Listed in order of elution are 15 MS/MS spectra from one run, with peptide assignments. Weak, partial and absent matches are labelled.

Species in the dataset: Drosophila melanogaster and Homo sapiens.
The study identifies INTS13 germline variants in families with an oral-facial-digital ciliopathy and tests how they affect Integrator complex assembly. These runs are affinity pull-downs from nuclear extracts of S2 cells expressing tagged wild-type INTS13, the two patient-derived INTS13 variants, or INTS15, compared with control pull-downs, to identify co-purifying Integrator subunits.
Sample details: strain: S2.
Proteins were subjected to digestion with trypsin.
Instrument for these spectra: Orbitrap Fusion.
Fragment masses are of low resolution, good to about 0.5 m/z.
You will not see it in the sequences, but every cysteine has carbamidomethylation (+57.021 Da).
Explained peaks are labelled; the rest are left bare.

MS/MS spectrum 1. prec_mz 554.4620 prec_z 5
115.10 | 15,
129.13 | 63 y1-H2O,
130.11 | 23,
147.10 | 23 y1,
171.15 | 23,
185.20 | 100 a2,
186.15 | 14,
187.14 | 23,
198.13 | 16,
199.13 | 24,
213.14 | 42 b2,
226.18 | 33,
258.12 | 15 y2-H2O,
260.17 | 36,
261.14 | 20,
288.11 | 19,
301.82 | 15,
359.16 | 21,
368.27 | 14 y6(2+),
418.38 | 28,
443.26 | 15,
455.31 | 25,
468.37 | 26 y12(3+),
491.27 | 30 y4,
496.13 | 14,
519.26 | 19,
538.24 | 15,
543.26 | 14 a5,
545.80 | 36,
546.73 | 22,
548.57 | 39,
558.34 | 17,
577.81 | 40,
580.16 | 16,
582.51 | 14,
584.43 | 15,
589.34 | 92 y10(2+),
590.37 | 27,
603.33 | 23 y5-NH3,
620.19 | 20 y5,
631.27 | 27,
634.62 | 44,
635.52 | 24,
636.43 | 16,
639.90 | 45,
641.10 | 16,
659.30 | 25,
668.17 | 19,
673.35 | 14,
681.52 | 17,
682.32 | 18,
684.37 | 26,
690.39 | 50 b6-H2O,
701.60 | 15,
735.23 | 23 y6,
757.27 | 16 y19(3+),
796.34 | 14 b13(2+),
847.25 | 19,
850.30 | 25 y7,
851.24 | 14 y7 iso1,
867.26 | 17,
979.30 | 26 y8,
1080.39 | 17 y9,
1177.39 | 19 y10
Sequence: VLTWAHYHKDDPQPTEDDESKEK
Estimated confidence: 99%
Bonds covered: 11 of 22

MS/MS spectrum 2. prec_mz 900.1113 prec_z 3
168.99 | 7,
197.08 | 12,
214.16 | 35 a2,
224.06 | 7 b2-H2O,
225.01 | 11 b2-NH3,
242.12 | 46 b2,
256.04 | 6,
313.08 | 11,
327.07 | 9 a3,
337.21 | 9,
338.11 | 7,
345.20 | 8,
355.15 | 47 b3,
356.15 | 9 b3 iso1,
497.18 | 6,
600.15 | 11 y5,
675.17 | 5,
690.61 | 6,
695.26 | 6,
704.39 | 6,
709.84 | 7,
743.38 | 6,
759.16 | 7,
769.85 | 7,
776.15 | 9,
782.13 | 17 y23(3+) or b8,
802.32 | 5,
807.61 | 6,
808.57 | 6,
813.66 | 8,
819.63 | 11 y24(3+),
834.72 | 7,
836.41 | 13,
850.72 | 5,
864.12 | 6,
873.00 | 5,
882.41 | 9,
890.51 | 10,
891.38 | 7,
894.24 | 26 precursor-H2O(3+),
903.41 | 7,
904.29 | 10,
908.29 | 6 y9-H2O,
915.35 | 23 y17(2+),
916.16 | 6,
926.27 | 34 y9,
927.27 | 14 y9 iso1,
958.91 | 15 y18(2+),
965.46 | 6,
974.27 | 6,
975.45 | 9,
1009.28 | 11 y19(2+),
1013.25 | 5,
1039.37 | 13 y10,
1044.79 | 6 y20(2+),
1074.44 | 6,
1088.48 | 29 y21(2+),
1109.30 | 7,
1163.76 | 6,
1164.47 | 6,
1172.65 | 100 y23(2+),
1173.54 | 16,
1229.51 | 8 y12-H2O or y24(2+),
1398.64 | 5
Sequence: QLLPASATSPNQENAHLPGGDQSTHK
Estimated confidence: 90%
Bonds covered: 10 of 25

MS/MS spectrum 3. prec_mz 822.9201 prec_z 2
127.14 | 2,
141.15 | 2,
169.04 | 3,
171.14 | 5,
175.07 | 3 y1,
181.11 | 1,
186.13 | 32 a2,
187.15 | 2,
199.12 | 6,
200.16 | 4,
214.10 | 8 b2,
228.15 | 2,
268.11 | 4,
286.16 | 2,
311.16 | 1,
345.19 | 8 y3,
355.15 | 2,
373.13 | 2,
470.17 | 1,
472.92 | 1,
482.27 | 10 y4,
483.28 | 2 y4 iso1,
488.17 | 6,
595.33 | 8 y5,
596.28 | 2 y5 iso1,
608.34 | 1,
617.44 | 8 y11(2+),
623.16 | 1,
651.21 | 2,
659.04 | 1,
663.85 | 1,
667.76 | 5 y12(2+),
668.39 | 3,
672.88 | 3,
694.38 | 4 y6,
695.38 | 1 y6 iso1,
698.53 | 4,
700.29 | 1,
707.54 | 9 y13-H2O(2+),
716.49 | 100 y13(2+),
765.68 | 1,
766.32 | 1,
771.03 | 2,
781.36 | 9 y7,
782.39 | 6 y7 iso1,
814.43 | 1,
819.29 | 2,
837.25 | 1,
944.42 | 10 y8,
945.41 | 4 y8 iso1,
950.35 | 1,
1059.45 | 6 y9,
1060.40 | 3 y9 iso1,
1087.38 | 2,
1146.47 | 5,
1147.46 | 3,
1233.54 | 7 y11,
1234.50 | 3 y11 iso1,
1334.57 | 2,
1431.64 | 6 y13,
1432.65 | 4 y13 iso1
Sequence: NVPTSSDYSVIHGLR
Estimated confidence: 99%
Bonds covered: 11 of 14

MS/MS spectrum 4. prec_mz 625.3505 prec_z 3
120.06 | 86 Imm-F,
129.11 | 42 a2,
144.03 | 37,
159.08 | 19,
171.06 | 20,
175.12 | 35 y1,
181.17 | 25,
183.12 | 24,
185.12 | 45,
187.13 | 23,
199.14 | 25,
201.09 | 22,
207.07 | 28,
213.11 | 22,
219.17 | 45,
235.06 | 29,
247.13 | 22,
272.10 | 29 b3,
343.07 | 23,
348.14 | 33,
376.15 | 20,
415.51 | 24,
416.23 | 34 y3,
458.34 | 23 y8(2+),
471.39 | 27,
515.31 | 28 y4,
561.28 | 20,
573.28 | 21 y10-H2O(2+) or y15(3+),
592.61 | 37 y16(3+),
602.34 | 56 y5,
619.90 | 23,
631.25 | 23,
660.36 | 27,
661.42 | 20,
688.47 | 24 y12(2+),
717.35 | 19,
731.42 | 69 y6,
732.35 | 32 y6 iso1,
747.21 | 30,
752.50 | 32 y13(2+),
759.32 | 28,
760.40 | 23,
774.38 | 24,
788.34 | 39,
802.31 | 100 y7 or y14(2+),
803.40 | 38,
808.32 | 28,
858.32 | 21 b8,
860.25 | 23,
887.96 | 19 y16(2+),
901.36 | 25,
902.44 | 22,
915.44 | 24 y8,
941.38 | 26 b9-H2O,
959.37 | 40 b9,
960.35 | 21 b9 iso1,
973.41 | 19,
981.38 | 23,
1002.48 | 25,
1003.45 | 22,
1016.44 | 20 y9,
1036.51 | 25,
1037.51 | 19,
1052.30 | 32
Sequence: VGDVKDPFTIAESVLKR
Estimated confidence: 99%
Bonds covered: 11 of 16

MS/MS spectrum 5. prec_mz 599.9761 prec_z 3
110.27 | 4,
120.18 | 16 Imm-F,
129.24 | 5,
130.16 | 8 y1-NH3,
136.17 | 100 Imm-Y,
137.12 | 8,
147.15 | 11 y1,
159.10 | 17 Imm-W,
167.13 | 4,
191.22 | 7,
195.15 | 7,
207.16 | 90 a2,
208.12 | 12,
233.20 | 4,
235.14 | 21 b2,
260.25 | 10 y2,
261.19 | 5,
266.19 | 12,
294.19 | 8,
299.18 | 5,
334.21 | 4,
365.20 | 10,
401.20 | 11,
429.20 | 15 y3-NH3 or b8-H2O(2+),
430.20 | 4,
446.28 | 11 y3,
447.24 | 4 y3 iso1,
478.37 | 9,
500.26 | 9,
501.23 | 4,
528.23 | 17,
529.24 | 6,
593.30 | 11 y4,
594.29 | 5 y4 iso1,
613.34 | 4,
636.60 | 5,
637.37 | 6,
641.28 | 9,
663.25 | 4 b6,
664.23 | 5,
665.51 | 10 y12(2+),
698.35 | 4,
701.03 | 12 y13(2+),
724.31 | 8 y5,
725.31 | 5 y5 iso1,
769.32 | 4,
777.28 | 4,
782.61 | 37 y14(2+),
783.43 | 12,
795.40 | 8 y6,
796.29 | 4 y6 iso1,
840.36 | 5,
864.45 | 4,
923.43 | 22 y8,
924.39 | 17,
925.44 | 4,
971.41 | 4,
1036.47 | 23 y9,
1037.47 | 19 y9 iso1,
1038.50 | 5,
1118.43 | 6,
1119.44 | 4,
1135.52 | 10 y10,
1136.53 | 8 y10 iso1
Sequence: AYYAGHVLGAAMFWIK
Estimated confidence: 99%
Bonds covered: 12 of 15

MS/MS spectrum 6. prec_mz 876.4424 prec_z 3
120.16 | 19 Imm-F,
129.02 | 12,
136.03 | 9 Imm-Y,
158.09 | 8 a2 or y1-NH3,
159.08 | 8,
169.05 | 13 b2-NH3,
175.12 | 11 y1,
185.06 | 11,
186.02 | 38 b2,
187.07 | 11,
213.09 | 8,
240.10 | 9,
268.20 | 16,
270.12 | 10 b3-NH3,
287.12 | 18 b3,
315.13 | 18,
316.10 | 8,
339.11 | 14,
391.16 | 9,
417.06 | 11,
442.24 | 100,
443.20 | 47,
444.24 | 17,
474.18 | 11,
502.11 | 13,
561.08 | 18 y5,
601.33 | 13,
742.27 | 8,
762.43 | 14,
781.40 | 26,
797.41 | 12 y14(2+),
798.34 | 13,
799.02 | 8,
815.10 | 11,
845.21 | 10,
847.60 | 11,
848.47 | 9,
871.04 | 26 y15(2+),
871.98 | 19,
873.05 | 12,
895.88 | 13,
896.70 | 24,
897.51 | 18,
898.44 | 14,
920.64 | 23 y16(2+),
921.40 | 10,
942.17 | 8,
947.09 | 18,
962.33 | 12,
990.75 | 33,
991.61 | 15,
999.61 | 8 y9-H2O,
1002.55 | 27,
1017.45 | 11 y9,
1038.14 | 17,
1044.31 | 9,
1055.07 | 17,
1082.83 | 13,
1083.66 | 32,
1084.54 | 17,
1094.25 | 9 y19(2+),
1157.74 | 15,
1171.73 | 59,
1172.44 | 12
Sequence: NATPGLAYVFAFQDDQSLKDVTAR
Estimated confidence: 90%
Bonds covered: 9 of 23

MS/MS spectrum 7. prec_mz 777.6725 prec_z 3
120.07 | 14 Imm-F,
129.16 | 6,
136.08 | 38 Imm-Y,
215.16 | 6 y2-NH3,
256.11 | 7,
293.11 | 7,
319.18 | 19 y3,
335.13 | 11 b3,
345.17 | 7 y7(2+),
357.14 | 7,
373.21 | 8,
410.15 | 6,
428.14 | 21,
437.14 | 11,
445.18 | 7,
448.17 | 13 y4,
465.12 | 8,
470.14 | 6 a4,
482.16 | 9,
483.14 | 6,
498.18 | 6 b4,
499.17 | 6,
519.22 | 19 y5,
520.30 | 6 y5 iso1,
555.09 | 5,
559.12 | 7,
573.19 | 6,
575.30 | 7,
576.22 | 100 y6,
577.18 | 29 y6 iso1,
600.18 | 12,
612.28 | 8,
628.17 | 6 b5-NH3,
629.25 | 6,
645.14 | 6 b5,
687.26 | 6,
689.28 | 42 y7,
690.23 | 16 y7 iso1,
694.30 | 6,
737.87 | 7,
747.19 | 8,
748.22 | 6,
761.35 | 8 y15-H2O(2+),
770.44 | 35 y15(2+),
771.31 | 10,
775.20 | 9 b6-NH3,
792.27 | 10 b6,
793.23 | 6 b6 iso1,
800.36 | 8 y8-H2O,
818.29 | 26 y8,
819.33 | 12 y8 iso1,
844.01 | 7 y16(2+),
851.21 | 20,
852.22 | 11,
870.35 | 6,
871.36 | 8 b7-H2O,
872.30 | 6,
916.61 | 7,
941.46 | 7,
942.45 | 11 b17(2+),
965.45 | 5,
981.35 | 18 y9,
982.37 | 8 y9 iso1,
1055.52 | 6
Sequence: YGNYFFPGTGDMYEIGAESGR
Estimated confidence: 99%
Bonds covered: 11 of 20

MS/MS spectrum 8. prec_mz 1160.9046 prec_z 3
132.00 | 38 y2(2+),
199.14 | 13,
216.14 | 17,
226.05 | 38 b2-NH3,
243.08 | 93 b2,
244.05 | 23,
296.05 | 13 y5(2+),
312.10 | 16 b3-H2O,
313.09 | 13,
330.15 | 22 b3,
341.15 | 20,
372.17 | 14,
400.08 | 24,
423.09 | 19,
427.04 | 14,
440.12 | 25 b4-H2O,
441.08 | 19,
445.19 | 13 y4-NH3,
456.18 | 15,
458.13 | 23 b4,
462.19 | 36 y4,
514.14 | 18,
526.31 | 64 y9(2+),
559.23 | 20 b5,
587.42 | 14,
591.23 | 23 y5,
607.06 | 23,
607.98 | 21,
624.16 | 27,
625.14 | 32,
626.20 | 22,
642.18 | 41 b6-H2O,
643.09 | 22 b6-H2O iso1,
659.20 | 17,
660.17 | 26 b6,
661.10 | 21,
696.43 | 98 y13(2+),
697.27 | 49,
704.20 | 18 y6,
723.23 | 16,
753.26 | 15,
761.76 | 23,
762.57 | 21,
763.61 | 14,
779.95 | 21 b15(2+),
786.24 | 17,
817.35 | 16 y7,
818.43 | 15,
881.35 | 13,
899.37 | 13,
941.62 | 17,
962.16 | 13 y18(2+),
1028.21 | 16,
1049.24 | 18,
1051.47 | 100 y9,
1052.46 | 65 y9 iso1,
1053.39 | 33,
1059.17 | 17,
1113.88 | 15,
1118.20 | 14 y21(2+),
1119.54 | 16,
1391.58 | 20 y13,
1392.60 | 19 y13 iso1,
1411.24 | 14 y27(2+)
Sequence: NQSQTTPTAADMAQLSSLLMPGADPHLLESLSR
Estimated confidence: 99%
Bonds covered: 14 of 32

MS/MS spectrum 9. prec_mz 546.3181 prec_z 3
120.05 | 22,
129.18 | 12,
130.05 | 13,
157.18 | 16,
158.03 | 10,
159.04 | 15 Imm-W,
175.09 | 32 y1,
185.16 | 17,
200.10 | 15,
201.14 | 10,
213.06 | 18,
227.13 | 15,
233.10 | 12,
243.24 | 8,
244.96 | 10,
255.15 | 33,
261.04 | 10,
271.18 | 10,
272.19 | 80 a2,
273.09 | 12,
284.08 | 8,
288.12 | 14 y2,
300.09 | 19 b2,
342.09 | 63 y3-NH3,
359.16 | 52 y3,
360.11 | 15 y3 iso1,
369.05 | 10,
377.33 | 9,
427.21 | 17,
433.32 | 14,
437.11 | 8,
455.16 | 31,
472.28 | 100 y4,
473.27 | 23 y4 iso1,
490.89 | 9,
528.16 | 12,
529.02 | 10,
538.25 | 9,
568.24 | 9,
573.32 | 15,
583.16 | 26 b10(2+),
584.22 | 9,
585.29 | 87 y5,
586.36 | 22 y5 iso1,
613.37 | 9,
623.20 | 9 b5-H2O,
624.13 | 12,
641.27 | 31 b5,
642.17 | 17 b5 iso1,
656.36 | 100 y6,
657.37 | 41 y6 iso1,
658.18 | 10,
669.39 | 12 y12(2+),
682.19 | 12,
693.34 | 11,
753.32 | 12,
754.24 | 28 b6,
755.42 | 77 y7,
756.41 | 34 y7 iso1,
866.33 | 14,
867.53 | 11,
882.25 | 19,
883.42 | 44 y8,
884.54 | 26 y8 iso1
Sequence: WLPDEIQVALLAIR
Estimated confidence: 99%
Bonds covered: 10 of 13

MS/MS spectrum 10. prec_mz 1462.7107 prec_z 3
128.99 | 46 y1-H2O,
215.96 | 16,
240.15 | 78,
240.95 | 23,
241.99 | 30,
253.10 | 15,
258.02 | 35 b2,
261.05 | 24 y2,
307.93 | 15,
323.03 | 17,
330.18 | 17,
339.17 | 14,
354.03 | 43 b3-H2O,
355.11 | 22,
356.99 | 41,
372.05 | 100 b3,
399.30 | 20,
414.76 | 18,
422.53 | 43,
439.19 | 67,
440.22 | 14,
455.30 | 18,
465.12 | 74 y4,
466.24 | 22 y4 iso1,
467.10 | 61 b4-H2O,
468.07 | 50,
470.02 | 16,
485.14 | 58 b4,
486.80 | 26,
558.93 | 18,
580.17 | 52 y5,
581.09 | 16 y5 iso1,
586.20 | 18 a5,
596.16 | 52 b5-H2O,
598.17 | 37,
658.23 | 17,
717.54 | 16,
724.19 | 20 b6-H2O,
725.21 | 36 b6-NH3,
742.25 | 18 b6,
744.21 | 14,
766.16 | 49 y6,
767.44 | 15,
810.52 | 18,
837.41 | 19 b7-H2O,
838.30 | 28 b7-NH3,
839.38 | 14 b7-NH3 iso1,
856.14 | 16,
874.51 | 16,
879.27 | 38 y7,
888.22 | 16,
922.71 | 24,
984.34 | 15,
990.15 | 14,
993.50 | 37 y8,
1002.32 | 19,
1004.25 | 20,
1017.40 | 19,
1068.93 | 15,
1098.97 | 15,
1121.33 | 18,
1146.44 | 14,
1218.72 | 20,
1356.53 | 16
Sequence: EQNIEQIYPVNALSFHNVYQTFATGGSDGIVNIWDGFNK
Estimated confidence: 90%
Bonds covered: 10 of 38

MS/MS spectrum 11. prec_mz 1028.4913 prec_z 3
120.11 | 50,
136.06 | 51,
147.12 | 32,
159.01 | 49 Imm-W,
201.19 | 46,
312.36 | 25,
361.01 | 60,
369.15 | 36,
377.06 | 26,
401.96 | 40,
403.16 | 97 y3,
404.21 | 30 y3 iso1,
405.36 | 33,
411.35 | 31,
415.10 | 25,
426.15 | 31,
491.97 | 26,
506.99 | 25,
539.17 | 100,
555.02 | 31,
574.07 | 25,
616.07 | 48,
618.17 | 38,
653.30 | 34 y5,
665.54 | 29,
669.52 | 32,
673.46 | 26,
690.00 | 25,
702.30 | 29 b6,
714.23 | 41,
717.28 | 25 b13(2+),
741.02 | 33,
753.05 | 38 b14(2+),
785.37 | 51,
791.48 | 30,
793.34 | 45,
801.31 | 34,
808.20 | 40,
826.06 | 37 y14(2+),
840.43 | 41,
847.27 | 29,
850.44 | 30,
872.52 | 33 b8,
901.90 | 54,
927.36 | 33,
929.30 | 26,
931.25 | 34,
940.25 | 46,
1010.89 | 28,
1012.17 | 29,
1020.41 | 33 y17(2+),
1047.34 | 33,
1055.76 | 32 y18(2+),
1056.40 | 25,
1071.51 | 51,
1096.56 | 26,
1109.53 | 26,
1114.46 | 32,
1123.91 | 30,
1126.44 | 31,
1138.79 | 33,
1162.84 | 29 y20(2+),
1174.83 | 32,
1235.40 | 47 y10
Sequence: SDLWSLGITALEM[Oxidation]AESQPPLCDLHPMR
Estimated confidence: 90%
Bonds covered: 10 of 26

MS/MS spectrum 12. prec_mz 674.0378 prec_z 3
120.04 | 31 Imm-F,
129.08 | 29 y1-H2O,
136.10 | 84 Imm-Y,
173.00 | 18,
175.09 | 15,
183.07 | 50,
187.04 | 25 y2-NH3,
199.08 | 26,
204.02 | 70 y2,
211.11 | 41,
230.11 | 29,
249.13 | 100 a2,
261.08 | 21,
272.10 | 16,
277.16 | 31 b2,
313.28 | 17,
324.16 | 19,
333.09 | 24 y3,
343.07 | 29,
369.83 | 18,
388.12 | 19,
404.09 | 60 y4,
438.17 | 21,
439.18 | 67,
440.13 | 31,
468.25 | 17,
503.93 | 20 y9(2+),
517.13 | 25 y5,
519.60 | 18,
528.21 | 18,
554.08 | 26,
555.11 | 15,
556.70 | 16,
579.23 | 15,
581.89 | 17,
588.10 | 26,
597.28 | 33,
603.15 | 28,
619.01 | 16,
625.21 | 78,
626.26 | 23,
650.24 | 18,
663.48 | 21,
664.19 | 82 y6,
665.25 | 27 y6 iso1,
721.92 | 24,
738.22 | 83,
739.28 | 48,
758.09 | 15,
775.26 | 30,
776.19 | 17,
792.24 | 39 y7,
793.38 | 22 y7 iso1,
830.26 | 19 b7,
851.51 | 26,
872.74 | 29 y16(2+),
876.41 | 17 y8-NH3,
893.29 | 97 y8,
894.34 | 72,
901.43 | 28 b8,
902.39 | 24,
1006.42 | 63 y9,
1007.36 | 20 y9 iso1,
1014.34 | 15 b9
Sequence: LYPLLDDAIITQFLAEGK
Estimated confidence: 99%
Bonds covered: 11 of 17

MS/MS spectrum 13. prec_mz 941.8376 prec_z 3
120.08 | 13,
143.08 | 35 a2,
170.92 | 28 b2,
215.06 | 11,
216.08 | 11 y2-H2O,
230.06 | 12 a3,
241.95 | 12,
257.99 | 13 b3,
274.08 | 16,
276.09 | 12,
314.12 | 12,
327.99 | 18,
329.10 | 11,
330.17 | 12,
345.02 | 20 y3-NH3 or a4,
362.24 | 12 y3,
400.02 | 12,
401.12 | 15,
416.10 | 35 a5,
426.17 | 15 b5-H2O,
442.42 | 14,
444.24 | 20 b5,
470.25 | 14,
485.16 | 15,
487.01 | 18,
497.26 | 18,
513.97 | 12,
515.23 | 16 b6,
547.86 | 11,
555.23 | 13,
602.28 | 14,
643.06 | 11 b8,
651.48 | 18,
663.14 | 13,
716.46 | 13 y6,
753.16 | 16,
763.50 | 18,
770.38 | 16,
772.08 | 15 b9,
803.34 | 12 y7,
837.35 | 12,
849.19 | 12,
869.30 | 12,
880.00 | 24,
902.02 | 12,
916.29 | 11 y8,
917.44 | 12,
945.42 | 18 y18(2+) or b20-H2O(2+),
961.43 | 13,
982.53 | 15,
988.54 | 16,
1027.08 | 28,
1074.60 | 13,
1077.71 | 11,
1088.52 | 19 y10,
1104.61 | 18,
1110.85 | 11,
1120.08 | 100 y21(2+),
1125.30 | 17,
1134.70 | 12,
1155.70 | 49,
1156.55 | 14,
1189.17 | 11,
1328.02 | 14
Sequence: AVSDAAAGEYSSAIETLVTAISLIKQSK
Estimated confidence: 99%
Bonds covered: 12 of 27

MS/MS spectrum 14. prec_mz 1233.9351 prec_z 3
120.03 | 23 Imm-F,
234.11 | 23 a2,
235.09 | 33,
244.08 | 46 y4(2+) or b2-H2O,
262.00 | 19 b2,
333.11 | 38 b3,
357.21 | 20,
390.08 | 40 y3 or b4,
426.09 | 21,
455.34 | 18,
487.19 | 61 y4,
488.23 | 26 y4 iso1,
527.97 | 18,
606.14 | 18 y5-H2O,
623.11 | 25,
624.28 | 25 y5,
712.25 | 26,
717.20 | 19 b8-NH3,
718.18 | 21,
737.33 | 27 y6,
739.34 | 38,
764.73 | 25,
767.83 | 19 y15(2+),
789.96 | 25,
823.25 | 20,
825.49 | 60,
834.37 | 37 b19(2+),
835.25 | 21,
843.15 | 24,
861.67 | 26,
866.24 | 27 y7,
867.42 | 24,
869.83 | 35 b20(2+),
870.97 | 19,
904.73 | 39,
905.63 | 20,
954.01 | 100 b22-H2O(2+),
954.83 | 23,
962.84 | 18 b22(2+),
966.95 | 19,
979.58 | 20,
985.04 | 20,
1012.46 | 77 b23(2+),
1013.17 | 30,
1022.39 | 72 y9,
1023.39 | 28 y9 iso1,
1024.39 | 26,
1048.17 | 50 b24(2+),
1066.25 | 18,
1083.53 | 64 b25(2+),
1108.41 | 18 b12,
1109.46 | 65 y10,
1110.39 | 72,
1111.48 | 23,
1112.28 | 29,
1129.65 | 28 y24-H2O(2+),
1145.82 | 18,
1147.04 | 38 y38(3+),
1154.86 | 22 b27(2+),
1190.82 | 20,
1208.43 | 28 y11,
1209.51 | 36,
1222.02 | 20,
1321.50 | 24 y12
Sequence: NFAGSSGLDGDSSGATATAASVVAAAAALVSGVELHPHFS
Estimated confidence: 90%
Bonds covered: 18 of 39

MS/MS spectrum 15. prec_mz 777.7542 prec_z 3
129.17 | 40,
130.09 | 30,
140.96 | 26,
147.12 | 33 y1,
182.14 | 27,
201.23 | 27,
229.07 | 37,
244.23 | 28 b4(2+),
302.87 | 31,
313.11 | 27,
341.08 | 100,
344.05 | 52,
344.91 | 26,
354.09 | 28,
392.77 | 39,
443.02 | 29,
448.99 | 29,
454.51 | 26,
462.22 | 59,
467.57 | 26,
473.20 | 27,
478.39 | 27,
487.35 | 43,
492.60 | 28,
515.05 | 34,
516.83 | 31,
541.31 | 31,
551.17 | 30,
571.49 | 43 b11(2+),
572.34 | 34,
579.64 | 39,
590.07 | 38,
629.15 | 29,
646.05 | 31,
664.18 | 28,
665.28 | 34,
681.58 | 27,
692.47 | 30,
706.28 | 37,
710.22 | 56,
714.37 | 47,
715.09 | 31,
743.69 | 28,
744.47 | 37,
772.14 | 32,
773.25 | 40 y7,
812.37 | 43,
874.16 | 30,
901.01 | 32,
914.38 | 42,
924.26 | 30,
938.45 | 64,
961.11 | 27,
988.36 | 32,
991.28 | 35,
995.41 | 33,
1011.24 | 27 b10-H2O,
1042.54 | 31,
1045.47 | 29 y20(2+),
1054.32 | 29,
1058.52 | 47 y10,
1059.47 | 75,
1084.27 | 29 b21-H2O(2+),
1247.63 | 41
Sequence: QLMNPM[Oxidation]AVAGLMATLVSLLDVK
Estimated confidence: 55%
Also possible: QLMNPMAVAGLM[Oxidation]ATLVSLLDVK (25%); QLM[Oxidation]NPMAVAGLMATLVSLLDVK (10%)